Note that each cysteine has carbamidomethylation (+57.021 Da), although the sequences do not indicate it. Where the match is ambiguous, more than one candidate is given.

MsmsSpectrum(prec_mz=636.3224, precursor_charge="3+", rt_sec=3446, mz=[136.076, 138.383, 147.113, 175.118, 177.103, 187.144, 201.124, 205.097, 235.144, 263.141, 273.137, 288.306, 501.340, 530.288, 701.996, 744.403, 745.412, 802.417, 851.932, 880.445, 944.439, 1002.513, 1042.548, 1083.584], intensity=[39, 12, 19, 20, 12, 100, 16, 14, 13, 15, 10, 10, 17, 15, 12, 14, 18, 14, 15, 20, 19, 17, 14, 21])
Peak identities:
147.113: y1
501.340: y4
745.412: y6
1002.513: y9
851.932: y15^2+
880.445: y16^2+
205.097: b2
177.103: a2
136.076: Imm-Y
Proposed sequence: FGVTSHYLADADELQIK
How sure: 90%
Precursor mass error: -1.0 ppm; Intensity explained: 36%; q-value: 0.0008; Measured neutral mass: 1905.945 Da; Order not fixed by the main ion series: V3-L8, A9-A11, D12-E13, L14-I16

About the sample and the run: Organism: Aspergillus brasiliensis CBS 101740. Shotgun proteomics compared Aspergillus brasiliensis conidia exposed to a high-fluence pulsed-light treatment (xenon lamp) with untreated conidia, to assess molecular alterations such as oxidative damage. Four biological replicates per condition, label-free. Experimental condition: strain: CBS 101740; material: conidia; treatment: untreated control; dose: 0 J/cm2. Protease: trypsin. The mass spectrometer was Q Exactive HF.